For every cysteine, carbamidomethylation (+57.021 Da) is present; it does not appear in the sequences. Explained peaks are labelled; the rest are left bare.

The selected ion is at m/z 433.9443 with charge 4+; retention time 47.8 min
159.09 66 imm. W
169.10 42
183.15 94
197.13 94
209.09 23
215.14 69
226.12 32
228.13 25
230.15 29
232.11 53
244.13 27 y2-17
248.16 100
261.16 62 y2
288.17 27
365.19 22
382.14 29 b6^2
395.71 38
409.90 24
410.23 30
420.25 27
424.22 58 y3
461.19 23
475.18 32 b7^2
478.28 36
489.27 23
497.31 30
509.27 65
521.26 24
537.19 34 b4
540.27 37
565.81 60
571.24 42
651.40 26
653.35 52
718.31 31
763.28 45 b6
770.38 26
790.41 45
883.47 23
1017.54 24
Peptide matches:
1. M[Oxidation]N[Deamidated]HHPEWFNVYNK 0.70
2. something else 0.30
Observed mass: 1731.748 Da

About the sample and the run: Proteolysis: trypsin. Acquisition: HCD on Orbitrap Exploris 480.